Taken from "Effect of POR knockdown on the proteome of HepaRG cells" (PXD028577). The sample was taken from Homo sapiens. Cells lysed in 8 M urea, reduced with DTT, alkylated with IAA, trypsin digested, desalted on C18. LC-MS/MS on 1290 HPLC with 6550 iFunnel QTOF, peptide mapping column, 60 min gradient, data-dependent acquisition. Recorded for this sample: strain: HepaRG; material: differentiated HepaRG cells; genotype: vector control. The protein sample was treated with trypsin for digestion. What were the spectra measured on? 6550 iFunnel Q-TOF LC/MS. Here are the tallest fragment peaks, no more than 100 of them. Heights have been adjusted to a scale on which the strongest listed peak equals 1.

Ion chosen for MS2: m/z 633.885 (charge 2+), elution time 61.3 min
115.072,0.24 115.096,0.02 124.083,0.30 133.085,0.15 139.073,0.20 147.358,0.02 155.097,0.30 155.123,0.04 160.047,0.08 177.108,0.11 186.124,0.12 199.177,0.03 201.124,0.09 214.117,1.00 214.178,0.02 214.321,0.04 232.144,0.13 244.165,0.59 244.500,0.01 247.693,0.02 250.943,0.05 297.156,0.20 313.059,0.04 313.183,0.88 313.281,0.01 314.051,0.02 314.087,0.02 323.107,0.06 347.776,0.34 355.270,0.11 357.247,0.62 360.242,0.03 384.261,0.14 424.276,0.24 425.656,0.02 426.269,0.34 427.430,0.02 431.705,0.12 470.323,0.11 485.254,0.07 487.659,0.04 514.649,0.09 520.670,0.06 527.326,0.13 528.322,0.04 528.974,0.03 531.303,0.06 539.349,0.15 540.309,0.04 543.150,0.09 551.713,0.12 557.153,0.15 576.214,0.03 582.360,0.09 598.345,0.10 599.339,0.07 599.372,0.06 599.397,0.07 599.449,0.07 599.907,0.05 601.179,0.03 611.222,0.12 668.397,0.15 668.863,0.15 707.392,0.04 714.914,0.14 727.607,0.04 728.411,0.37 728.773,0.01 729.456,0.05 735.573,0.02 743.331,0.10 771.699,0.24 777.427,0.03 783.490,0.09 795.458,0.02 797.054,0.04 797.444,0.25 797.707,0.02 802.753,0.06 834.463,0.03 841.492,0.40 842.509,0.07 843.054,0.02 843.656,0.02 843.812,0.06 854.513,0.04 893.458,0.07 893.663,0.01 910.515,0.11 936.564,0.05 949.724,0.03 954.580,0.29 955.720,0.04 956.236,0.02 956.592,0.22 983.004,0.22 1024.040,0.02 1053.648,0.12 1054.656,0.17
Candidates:
1. [Carbamyl]-GIVLLEELLPK | strong
PTMs: carbamylation on the N-terminus | Chemical formula: C59H103N13O17 | Calculated monoisotopic mass: 1265.7595 Da | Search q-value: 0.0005 | Protein's organism: Homo sapiens
Identified fragments:
a2: 186.12
b2: 214.12
y2: 244.17
b3: 313.18
y3: 357.25
b4: 426.27
y4: 470.32
int(LLEE): 485.25
y9(2+): 527.33
b5: 539.35
y5: 599.37
b6: 668.40
y6: 728.41
b7: 797.44
y7: 841.49
b8: 910.52
y8-18: 936.56
y8: 954.58
y9: 1053.65